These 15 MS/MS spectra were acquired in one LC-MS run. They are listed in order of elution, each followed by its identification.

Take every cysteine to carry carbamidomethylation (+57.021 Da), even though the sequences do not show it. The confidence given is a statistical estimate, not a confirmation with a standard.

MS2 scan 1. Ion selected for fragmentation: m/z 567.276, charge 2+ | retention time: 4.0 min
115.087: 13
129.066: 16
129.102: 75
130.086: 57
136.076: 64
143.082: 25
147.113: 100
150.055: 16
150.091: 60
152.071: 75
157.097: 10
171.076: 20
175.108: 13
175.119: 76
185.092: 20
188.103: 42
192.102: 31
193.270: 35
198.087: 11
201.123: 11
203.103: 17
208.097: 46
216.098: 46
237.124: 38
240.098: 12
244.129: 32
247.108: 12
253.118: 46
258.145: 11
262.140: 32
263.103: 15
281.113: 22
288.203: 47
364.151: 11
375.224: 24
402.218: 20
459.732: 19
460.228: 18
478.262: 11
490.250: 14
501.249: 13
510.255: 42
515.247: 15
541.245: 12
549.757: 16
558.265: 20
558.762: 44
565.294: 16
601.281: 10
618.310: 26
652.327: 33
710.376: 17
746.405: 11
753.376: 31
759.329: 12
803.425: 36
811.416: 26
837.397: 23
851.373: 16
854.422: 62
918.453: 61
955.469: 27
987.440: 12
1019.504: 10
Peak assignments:
147.113  y1 +K
262.140  y2 +D
375.224  y3 +L
490.250  y4 +D
618.310  y5 +Q
746.405  y6 +K
803.425  y7 +G
402.218  y7^2
918.453  y8 +D
459.732  y8^2
1019.504  y9 +T
510.255  y9^2
216.098  b2 +NT
759.329  b7
987.440  b9 +LD
129.102  y1-H2O
130.086  y1-NH3
244.129  y2-H2O
601.281  y5-NH3
501.249  y9-H2O^2
198.087  b2-H2O
188.103  a2
558.265  prec-H2O^2
558.762  prec-NH3^2
Best hit: NTDGKQDLDK
Certainty: 99%
Competing matches: nothing close
Modifications: none
Chemical formula: C45H76N14O20
Calculated mass: 1132.5360 Da
Stretches of unproven order: none

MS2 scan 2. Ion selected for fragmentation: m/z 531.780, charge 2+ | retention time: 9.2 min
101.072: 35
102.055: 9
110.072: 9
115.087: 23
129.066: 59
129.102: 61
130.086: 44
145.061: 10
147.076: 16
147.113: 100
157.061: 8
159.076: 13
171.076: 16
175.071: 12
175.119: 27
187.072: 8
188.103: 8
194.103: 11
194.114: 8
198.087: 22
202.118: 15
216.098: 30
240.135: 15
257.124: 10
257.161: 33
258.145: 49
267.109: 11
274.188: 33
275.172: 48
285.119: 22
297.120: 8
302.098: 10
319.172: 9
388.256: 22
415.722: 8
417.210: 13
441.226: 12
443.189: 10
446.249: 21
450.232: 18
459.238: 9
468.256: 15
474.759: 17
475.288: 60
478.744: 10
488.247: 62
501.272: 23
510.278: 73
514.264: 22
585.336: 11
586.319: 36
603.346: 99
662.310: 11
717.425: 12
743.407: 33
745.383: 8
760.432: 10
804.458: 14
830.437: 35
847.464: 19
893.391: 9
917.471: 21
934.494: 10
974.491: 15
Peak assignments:
147.113  y1 +K
275.172  y2 +Q
388.256  y3 +I
475.288  y4 +S
603.346  y5 +Q
760.432  y6 +R[Deamidated]
847.464  y7 +S
934.494  y8 +S
129.066  b2 +AG
216.098  b3 +S
129.102  y1-H2O
130.086  y1-NH3
257.161  y2-H2O
258.145  y2-NH3
585.336  y5-H2O
586.319  y5-NH3
743.407  y6-NH3
830.437  y7-NH3
415.722  y7-NH3^2
917.471  y8-NH3
459.238  y8-NH3^2
974.491  y9-NH3
198.087  b3-H2O
285.119  b4-H2O
443.189  b5-NH3
101.072  a2
188.103  a3
145.061  int. GS
147.076  int. SS-CO
157.061  int. SS-H2O
175.071  int. SS
Best hit: AGSSR[Deamidated]QSIQK
Certainty: 99%
Competing matches: nothing close
Modifications: citrullination on R5
Chemical formula: C42H75N15O17
Calculated mass: 1061.5465 Da
Stretches of unproven order: A1-G2

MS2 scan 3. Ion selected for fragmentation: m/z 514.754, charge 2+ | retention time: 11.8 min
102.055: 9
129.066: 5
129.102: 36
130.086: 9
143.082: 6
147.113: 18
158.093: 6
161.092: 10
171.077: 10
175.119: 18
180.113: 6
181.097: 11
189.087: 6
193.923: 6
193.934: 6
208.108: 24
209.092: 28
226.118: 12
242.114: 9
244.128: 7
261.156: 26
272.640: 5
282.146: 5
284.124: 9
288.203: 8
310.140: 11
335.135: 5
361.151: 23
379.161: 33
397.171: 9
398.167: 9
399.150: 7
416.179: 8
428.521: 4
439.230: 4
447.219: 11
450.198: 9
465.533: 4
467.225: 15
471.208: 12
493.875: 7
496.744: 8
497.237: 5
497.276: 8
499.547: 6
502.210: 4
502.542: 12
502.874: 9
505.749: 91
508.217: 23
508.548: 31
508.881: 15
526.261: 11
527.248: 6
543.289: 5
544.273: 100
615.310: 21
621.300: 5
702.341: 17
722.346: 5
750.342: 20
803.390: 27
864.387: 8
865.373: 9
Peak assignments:
147.113  y1 +K
261.156  y2 +N
447.219  y4 +GQ[Deamidated]
544.273  y5 +P
272.640  y5^2
615.310  y6 +A
702.341  y7 +S
803.390  y8 +T
226.118  b2 +QP
129.102  y1-H2O
130.086  y1-NH3
244.128  y2-NH3
527.248  y5-NH3
208.108  b2-H2O
209.092  b2-NH3
310.140  b3-NH3
397.171  b4-NH3
467.225  b5-H2O
621.300  b7-H2O
750.342  b8-H2O
864.387  b9-H2O
865.373  b9-NH3
505.749  prec-H2O^2
161.092  int. TS-CO
171.077  int. TS-H2O
189.087  int. TS
284.124  int. PGQ[Deamidated]
398.167  int. PGQ[Deamidated]N
Best hit: QPTSAPGQ[Deamidated]NK
Certainty: 95%
Competing matches: nothing close
Modifications: deamidation on Q8
Chemical formula: C42H69N13O17
Calculated mass: 1027.4934 Da
Stretches of unproven order: Q1-P2, G7-Q8

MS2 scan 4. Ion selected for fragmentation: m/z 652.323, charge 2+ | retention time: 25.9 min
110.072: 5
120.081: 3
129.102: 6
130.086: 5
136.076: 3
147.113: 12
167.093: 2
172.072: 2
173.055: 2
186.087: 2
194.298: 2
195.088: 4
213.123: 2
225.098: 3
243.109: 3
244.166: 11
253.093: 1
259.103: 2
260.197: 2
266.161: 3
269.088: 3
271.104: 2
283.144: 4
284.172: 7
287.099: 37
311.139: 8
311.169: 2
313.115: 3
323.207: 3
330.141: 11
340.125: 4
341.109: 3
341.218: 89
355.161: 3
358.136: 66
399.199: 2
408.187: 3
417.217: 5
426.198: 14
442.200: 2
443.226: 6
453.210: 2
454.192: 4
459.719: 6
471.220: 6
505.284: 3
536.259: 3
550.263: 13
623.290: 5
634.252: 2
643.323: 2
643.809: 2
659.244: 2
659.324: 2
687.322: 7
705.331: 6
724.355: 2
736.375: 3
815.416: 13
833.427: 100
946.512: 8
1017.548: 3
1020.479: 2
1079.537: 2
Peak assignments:
147.113  y1 +K
284.172  y2 +H
399.199  y3 +D
536.259  y4 +H
623.290  y5 +S
736.375  y6 +L
833.427  y7 +P
417.217  y7^2
946.512  y8 +I
1017.548  y9 +A
173.055  b2 +DG
287.099  b3 +N
358.136  b4 +A
471.220  b5 +I
1020.479  b10
129.102  y1-H2O
130.086  y1-NH3
266.161  y2-H2O
815.416  y7-H2O
269.088  b3-H2O
340.125  b4-H2O
341.109  b4-NH3
453.210  b5-H2O
454.192  b5-NH3
550.263  b6-H2O
259.103  a3
330.141  a4
443.226  a5
643.323  prec-H2O^2
643.809  prec-NH3^2
172.072  int. GN
186.087  int. NA
225.098  int. SH
243.109  int. GNA
253.093  int. HD
687.322  int. PLSHDH
110.072  immonium H
Best hit: DGNAIPLSHDHK
Certainty: 99%
Competing matches: nothing close
Modifications: none
Chemical formula: C55H86N18O19
Calculated mass: 1302.6317 Da
Stretches of unproven order: D1-G2

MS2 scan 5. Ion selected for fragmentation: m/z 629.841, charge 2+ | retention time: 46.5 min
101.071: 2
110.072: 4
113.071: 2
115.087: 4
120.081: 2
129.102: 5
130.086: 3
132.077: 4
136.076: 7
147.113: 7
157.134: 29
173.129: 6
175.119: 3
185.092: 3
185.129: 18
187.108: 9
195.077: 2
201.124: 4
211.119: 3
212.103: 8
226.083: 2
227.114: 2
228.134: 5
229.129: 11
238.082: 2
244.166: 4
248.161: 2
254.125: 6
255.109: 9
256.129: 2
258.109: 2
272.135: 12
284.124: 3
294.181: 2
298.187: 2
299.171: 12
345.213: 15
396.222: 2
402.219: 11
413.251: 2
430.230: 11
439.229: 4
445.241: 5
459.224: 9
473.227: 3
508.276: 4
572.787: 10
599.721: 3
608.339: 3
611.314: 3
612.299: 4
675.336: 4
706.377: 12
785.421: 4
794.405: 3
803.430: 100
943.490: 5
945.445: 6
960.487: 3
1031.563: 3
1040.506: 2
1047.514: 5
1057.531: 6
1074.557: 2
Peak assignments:
147.113  y1 +K
248.161  y2 +T
345.213  y3 +P
508.276  y4 +Y
706.377  y6 +PT
803.430  y7 +P
402.219  y7^2
1074.557  y9 +NR[Deamidated]
185.129  b2 +AL
299.171  b3 +N
129.102  y1-H2O
130.086  y1-NH3
785.421  y7-H2O
943.490  y8-NH3
1057.531  y9-NH3
439.229  b4-NH3
157.134  a2
228.134  int. LN
272.135  int. NR[Deamidated]
459.224  int. PPTY
136.076  immonium Y
Best hit: ALNR[Deamidated]PPTYPTK
Certainty: 99%
Competing matches: nothing close
Modifications: citrullination on R4
Chemical formula: C57H91N15O17
Calculated mass: 1257.6717 Da
Stretches of unproven order: A1-L2, P6-T7

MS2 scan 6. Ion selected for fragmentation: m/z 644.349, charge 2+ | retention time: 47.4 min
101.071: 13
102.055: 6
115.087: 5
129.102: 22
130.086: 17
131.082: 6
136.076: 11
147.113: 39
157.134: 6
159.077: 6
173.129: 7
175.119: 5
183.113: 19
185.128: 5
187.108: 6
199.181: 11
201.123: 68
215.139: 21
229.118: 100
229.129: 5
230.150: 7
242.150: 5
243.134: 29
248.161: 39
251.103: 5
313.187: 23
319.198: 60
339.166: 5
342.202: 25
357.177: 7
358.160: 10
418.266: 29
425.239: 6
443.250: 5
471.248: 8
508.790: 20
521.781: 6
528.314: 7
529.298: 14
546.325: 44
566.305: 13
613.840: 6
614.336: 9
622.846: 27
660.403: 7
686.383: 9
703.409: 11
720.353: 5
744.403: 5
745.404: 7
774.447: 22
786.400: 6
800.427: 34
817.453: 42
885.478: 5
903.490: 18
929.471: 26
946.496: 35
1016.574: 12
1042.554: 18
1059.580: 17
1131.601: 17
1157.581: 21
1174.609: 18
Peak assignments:
147.113  y1 +K
248.161  y2 +T
319.198  y3 +A
418.266  y4 +V
546.325  y5 +Q
703.409  y6 +R[Deamidated]
817.453  y7 +N
946.496  y8 +E
1059.580  y9 +L
1174.609  y10 +D
229.118  b2 +ID
342.202  b3 +L
471.248  b4 +E
129.102  y1-H2O
130.086  y1-NH3
230.150  y2-H2O
528.314  y5-H2O
529.298  y5-NH3
686.383  y6-NH3
800.427  y7-NH3
929.471  y8-NH3
1042.554  y9-NH3
521.781  y9-NH3^2
1157.581  y10-NH3
201.123  a2
443.250  a4
215.139  int. LE-CO
243.134  int. LE
339.166  int. LEN-H2O
357.177  int. LEN
358.160  int. DLE
101.071  immonium Q
102.055  immonium E
Best hit: IDLENR[Deamidated]QVATK
Certainty: 95%
Competing matches: nothing close
Modifications: citrullination on R6
Chemical formula: C54H94N16O20
Calculated mass: 1286.6830 Da
Stretches of unproven order: none

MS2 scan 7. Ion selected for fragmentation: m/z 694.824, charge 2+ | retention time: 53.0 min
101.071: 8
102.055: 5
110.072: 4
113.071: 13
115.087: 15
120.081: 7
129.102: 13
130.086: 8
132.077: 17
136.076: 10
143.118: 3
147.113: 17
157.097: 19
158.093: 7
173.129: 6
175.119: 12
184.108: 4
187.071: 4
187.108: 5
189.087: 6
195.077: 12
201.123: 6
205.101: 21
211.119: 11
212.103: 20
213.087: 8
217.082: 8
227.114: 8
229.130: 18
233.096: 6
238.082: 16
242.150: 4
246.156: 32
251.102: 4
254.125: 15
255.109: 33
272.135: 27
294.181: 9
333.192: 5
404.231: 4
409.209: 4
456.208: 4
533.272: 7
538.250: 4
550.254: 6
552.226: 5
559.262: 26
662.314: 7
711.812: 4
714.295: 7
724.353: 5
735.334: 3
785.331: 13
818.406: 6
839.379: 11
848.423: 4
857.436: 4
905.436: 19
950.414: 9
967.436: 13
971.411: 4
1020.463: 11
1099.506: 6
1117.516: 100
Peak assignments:
147.113  y1 +K
333.192  y2 +W
404.231  y3 +A
533.272  y4 +E
662.314  y5 +E
818.406  y7 +GV
905.436  y8 +S
1020.463  y9 +D
1117.516  y10 +P
559.262  y10^2
272.135  b2 +NR[Deamidated]
129.102  y1-H2O
130.086  y1-NH3
1099.506  y10-H2O
550.254  y10-H2O^2
254.125  b2-H2O
255.109  b2-NH3
157.097  int. GV
213.087  int. PD
456.208  int. PDSGV
102.055  immonium E
Best hit: NR[Deamidated]PDSGVEEAWK
Certainty: 85%
Competing matches: N[Deamidated]RPDSGVEEAWK - 15%
Positional isomers that this scan does not fully resolve.
Modifications: citrullination on R2
Chemical formula: C59H89N17O22
Calculated mass: 1387.6368 Da
Stretches of unproven order: N1-R2, G6-V7

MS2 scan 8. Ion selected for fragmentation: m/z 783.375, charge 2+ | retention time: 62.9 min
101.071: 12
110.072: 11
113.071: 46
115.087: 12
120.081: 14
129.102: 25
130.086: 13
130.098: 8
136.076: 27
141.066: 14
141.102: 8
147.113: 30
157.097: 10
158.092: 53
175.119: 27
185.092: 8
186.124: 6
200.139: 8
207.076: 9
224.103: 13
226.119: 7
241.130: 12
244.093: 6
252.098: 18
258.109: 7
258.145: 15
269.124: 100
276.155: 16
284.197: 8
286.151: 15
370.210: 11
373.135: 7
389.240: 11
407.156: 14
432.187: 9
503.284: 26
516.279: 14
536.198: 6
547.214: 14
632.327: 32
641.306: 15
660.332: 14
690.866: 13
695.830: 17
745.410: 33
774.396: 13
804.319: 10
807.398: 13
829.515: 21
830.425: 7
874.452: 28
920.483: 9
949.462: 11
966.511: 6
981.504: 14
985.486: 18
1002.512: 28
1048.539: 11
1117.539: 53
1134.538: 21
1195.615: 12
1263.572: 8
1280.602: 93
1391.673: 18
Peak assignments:
147.113  y1 +K
276.155  y2 +E
389.240  y3 +L
503.284  y4 +N
632.327  y5 +E
745.410  y6 +I
874.452  y7 +E
1002.512  y8 +Q
1117.539  y9 +D
1280.602  y10 +Y
286.151  b2 +R[Deamidated]Q
129.102  y1-H2O
130.086  y1-NH3
258.145  y2-H2O
985.486  y8-NH3
1263.572  y10-NH3
695.830  y11-H2O^2
269.124  b2-NH3
432.187  b3-NH3
547.214  b4-NH3
804.319  b6-NH3
130.098  a1
244.093  int. DQ
258.109  int. QE
373.135  int. DQE
407.156  int. QYD
536.198  int. YDQE
101.071  immonium Q
136.076  immonium Y
Best hit: R[Deamidated]QYDQEIENLEK
Certainty: 99%
Competing matches: nothing close
Modifications: citrullination on R1
Chemical formula: C66H104N18O26
Calculated mass: 1564.7369 Da
Stretches of unproven order: R1-Q2

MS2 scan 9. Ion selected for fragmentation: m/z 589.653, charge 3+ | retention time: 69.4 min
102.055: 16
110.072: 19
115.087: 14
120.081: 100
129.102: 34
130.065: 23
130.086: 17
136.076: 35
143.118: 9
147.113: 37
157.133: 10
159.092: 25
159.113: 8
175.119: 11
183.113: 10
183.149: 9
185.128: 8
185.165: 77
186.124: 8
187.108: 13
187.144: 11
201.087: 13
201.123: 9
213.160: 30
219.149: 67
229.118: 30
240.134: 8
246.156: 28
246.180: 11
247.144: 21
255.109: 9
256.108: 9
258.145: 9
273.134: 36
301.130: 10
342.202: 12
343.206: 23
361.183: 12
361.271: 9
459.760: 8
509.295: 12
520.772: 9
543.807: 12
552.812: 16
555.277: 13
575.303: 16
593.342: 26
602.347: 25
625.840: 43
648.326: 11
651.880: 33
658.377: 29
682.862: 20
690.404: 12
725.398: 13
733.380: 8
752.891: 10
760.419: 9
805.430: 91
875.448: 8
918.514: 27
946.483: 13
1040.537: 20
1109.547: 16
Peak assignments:
147.113  y1 +K
658.377  y6
1040.537  y10
520.772  y10^2
625.840  y12^2 +PL
682.862  y13^2 +N
247.144  b2 +FV
129.102  y1-H2O
130.086  y1-NH3
219.149  a2
240.134  int. LGS-H2O
258.145  int. LGS
102.055  immonium E
110.072  immonium H
120.081  immonium F
Best hit: FVRNPLGSTHPEATLK
Certainty: 90%
Competing matches: nothing close
Modifications: none
Chemical formula: C79H127N23O23
Calculated mass: 1765.9475 Da
Stretches of unproven order: F1-V2, P5-L6, G7-H10, P11-L15

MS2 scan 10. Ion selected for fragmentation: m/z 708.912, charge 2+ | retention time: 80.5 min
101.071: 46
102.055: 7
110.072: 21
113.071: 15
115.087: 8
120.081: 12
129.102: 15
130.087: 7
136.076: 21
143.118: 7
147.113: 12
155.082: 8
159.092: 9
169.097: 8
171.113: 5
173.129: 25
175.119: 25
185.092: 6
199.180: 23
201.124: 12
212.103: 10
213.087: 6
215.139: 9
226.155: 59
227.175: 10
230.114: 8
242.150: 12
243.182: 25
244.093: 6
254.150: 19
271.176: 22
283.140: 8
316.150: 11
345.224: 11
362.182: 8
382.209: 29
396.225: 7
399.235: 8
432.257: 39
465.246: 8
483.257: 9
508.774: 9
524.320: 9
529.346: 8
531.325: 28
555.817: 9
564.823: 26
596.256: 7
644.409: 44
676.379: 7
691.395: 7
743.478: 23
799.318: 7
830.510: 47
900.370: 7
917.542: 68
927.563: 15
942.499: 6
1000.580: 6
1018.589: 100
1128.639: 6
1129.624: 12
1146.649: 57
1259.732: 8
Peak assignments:
175.119  y1 +R
345.224  y3 +GL
432.257  y4 +S
531.325  y5 +V
644.409  y6 +L
743.478  y7 +V
830.510  y8 +S
917.542  y9 +S
1018.589  y10 +T
1146.649  y11 +Q
1259.732  y12 +L
271.176  b2 +R[Deamidated]L
399.235  b3 +Q
1129.624  b11
1000.580  y10-H2O
1128.639  y11-H2O
564.823  y11-H2O^2
254.150  b2-NH3
382.209  b3-NH3
483.257  b4-NH3
243.182  a2
143.118  int. GL-CO
171.113  int. GL
212.103  int. QT-H2O
230.114  int. QT
242.150  int. LQ
101.071  immonium Q
Best hit: R[Deamidated]LQTSSVLVSGLR
Certainty: 99%
Competing matches: nothing close
Modifications: citrullination on R1
Chemical formula: C60H109N19O20
Calculated mass: 1415.8096 Da
Stretches of unproven order: none

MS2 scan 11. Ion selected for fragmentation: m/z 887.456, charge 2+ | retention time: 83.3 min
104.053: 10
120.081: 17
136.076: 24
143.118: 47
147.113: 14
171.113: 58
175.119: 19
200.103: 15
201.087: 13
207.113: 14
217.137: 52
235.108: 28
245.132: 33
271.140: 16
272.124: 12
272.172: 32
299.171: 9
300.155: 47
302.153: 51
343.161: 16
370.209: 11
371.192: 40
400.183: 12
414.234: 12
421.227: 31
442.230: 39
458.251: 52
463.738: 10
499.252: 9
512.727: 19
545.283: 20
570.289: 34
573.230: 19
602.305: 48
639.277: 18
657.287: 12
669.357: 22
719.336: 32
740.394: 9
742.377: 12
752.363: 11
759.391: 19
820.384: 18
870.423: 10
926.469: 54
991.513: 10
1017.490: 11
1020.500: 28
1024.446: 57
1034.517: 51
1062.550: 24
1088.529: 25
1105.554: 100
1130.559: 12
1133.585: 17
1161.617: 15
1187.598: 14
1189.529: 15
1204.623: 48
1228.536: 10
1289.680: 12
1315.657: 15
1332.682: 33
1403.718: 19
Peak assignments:
175.119  y1 +R
458.251  y3 +PW
545.283  y4 +S
602.305  y5 +G
759.391  y6 +R[Deamidated]
1034.517  y8 +FQ
1105.554  y9 +A
1204.623  y10 +V
1332.682  y11 +Q
1403.718  y12 +A
171.113  b2 +AV
300.155  b3 +E
371.192  b4 +A
442.230  b5 +A
570.289  b6 +Q
669.357  b7 +V
740.394  b8 +A
1017.490  y8-NH3
1088.529  y9-NH3
1187.598  y10-NH3
1315.657  y11-NH3
143.118  a2
414.234  a5
200.103  int. AQ
201.087  int. EA
271.140  int. AAQ
272.124  int. EAA
299.171  int. AQV
370.209  int. AAQV
400.183  int. EAAQ
120.081  immonium F
Best hit: AVEAAQVAFQR[Deamidated]GSPWR
Certainty: 99%
Competing matches: nothing close
Modifications: citrullination on R11
Chemical formula: C79H120N24O23
Calculated mass: 1772.8958 Da
Stretches of unproven order: A1-V2, F9-Q10, P14-W15

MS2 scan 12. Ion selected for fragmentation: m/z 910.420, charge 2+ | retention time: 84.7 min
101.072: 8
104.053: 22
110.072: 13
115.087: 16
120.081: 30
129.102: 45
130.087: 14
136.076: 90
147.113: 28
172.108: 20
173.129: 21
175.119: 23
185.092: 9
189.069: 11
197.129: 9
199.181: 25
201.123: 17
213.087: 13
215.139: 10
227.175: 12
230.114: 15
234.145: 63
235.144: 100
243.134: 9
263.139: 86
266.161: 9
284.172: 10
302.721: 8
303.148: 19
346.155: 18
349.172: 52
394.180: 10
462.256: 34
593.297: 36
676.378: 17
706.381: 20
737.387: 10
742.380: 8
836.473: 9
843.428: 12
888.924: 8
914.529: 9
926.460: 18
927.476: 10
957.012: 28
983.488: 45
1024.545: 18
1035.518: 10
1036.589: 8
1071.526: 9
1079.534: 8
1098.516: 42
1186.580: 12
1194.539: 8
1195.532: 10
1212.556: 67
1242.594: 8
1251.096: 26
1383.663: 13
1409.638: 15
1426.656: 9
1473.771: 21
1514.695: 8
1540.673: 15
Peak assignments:
147.113  y1 +K
234.145  y2 +S
349.172  y3 +D
462.256  y4 +I
593.297  y5 +M
706.381  y6 +L
926.460  y8 +GY
983.488  y9 +G
1098.516  y10 +D
1212.556  y11 +N
1426.656  y13 +GR[Deamidated]
263.139  b2 +YV
394.180  b3 +M
129.102  y1-H2O
130.087  y1-NH3
1194.539  y11-H2O
1195.532  y11-NH3
1409.638  y13-NH3
1540.673  y14-NH3
235.144  a2
189.069  int. MG
346.155  int. MGR[Deamidated]
104.053  immonium M
136.076  immonium Y
Best hit: YVMGR[Deamidated]NDGGYLMIDSK
Certainty: 99%
Competing matches: nothing close
Modifications: citrullination on R5
Chemical formula: C78H122N20O26S2
Calculated mass: 1818.8281 Da
Stretches of unproven order: Y1-V2, G4-R5, G9-Y10

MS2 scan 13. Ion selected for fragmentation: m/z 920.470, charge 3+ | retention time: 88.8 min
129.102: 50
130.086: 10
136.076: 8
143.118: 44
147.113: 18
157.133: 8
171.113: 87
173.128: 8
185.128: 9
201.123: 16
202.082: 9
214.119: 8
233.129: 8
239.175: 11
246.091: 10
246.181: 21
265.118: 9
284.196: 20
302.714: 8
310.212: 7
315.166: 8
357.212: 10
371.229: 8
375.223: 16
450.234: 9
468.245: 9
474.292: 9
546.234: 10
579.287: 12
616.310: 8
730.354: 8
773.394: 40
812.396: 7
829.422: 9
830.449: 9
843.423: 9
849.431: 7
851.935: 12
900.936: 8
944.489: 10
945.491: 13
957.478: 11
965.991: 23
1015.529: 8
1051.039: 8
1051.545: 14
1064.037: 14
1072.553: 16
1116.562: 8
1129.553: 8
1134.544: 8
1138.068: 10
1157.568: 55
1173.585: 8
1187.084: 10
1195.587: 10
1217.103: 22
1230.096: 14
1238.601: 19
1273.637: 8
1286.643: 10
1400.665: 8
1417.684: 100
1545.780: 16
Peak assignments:
147.113  y1 +K
246.181  y2 +V
375.223  y3 +E
474.292  y4 +V
945.491  y8
1157.568  y10 +PD
579.287  y10^2
1417.684  y12 +PY
1545.780  y13 +K
773.394  y13^2
851.935  y14^2 +R[Deamidated]
965.991  y16^2 +ID
1015.529  y17^2 +V
1072.553  y18^2 +N
1138.068  y19^2 +M
1238.601  y21^2 +SN
171.113  b2 +VA
284.196  b3 +L
371.229  b4 +S
616.310  b6 +NM
730.354  b7 +N
829.422  b8 +V
129.102  y1-H2O
130.086  y1-NH3
357.212  y3-H2O
1400.665  y12-NH3
843.423  y14-NH3^2
900.936  y15-NH3^2
957.478  y16-NH3^2
1064.037  y18-NH3^2
1129.553  y19-NH3^2
1230.096  y21-NH3^2
1286.643  y22-NH3^2
468.245  b5-NH3
812.396  b8-NH3
1134.544  b20-H2O^2
143.118  a2
157.133  int. AL-CO
173.128  int. LS-CO
185.128  int. AL
201.123  int. LS
202.082  int. SN
214.119  int. NV
246.091  int. NM
315.166  int. LSN
136.076  immonium Y
Best hit: VALSNMNVIDR[Deamidated]KPYPDDENLVEVK
Certainty: 99%
Competing matches: nothing close
Modifications: citrullination on R11
Chemical formula: C120H195N31O41S
Calculated mass: 2758.3847 Da
Stretches of unproven order: V1-A2, I9-D10, P13-Y14, P15-D16, D17-L20

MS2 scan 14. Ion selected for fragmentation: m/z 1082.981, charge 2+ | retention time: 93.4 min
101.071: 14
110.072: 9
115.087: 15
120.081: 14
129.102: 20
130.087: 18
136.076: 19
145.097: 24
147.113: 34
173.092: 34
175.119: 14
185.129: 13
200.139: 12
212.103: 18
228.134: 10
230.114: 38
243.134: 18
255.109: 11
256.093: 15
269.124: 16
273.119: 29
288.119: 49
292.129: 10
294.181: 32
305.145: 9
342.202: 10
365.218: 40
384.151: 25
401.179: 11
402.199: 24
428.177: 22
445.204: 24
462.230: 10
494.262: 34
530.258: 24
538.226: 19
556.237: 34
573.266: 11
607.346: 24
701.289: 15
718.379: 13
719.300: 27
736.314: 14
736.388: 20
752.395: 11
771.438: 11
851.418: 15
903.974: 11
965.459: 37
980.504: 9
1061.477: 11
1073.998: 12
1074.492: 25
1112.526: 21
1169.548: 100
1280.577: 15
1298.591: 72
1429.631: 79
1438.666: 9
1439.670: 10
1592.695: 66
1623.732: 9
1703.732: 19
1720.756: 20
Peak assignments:
147.113  y1 +K
294.181  y2 +F
365.218  y3 +A
494.262  y4 +E
607.346  y5 +L
736.388  y6 +E
851.418  y7 +D
965.459  y8 +N
1112.526  y9 +F
1169.548  y10 +G
1298.591  y11 +E
1429.631  y12 +M
1592.695  y13 +Y
1720.756  y14 +Q
173.092  b2 +TA
288.119  b3 +D
445.204  b4 +R[Deamidated]
573.266  b5 +Q
129.102  y1-H2O
130.087  y1-NH3
718.379  y6-H2O
1280.577  y11-H2O
1703.732  y14-NH3
428.177  b4-NH3
556.237  b5-NH3
719.300  b6-NH3
145.097  a2
243.134  int. EL
273.119  int. DR[Deamidated]
292.129  int. QY
401.179  int. DR[Deamidated]Q
101.071  immonium Q
120.081  immonium F
136.076  immonium Y
Best hit: TADR[Deamidated]QYMEGFNDELEAFK
Certainty: 99%
Competing matches: nothing close
Modifications: citrullination on R4
Chemical formula: C94H137N23O34S
Calculated mass: 2163.9419 Da
Stretches of unproven order: T1-A2

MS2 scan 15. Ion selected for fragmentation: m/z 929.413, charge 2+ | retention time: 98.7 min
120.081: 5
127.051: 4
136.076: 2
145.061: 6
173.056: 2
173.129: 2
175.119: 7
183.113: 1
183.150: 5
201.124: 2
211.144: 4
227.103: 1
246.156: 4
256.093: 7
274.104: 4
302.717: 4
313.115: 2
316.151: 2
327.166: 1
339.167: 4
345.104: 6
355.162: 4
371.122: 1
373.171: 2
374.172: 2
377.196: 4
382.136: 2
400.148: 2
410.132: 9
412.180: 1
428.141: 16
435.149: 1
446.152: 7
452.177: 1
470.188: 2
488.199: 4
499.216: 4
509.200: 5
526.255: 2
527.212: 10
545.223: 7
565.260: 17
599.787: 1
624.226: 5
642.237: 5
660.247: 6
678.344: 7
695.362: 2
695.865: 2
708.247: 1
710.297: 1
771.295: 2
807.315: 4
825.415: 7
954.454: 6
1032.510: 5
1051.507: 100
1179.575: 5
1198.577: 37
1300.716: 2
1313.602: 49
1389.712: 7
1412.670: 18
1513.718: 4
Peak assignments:
175.119  y1 +R
246.156  y2 +A
377.196  y3 +M
565.260  y5 +GM
678.344  y6 +L
825.415  y7 +F
954.454  y8 +E
1051.507  y9 +P
526.255  y9^2
1198.577  y10 +F
599.787  y10^2
1313.602  y11 +D
1412.670  y12 +V
1513.718  y13 +T
173.056  b2 +DG
345.104  b4 +N[Deamidated]G
446.152  b5 +T
545.223  b6 +V
660.247  b7 +D
807.315  b8 +F
428.141  b5-H2O
527.212  b6-H2O
642.237  b7-H2O
145.061  a2
173.129  int. TV-CO
183.113  int. TV-H2O
201.124  int. TV
227.103  int. PE
256.093  int. N[Deamidated]GT-H2O
274.104  int. N[Deamidated]GT
316.151  int. TVD
373.171  int. N[Deamidated]GTV
374.172  int. FPE
120.081  immonium F
Best hit: DGN[Deamidated]GTVDFPEFLGMMAR
Certainty: 99%
Competing matches: nothing close
Modifications: deamidation on N3
Chemical formula: C80H120N20O27S2
Calculated mass: 1856.8073 Da
Stretches of unproven order: D1-G2, N3-G4, G13-M14

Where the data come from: The sample is from Homo sapiens. Sample details: material: saliva; clinical group: healthy; fraction: 6. Proteolysis was carried out with trypsin. For these spectra the fragmentation method was HCD.